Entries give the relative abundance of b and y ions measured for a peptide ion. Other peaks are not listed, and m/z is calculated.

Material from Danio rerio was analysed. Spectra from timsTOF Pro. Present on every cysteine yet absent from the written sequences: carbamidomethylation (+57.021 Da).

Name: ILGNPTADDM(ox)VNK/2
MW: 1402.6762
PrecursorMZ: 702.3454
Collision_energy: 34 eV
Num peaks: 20
227.175 26 b2
261.156 12 y2
284.197 38 b3
360.224 43 y3
398.240 63 b4
495.293 10 b5
507.260 49 y4
596.340 54 b6
622.286 25 y5
737.313 61 y6
782.404 9 b8
808.351 70 y7
897.431 62 b9
909.398 30 y8
1006.451 100 y9
1044.467 11 b10
1120.494 9 y10
1143.535 22 b11
1177.515 56 y11
1290.599 29 y12

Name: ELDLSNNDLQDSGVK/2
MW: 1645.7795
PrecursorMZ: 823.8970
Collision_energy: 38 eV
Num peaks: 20
243.134 7 b2
303.203 33 y3
358.161 100 b3
390.235 47 y4
471.245 25 b4
505.262 41 y5
558.277 14 b5
633.320 29 y6
672.320 29 b6
746.404 14 y7
786.363 13 b7
861.431 19 y8
901.390 18 b8
975.474 65 y9
1014.474 34 b9
1089.517 45 y10
1176.549 14 y11
1257.559 7 b11
1289.633 36 y12
1404.660 31 y13

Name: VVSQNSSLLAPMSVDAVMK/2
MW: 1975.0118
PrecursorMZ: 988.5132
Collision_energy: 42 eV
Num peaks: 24
278.153 20 y2
286.176 5 b3
377.222 12 y3
414.235 9 b4
448.259 32 y4
528.278 18 b5
563.286 16 y5
615.310 30 b6
662.354 20 y6
702.342 14 b7
749.386 13 y7
815.426 26 b8
880.427 6 y8
928.510 16 b9
977.479 100 y9
999.547 23 b10
1048.517 32 y10
1096.600 3 b11
1161.601 19 y11
1227.640 2 b12
1274.685 10 y12
1361.717 6 y13
1448.749 4 y14
1698.873 6 b17

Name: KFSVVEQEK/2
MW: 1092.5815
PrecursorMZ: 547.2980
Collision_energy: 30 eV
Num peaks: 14
276.155 13 y2
276.171 24 b2
363.203 23 b3
404.214 40 y3
462.271 10 b4
533.257 27 y4
561.340 20 b5
632.325 30 y5
690.382 16 b6
731.393 9 y6
818.425 48 y7
818.441 100 b7
947.483 13 b8
965.494 19 y8

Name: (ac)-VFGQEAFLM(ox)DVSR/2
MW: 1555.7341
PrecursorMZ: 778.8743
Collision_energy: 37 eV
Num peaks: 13
262.151 49 y2
289.155 22 b2
361.219 48 y3
474.235 16 b4
476.246 100 y4
623.282 58 y5
736.366 39 y6
883.434 19 y7
954.471 48 y8
1083.514 50 y9
1211.573 30 y10
1268.594 31 y11
1415.662 9 y12

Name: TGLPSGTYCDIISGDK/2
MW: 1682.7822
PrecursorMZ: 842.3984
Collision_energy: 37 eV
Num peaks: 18
272.160 47 b3
319.161 18 y3
369.213 50 b4
406.193 100 y4
456.245 29 b5
513.267 48 b6
519.277 67 y5
614.314 28 b7
632.361 46 y6
747.388 35 y7
777.378 31 b8
907.419 29 y8
1052.435 9 b10
1070.482 24 y9
1171.530 23 y10
1228.551 13 y11
1278.604 10 b12
1412.636 34 y13

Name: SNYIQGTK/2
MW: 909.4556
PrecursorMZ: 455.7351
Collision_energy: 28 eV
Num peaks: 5
305.182 60 y3
433.241 22 y4
546.325 48 y5
663.310 100 b6
709.388 78 y6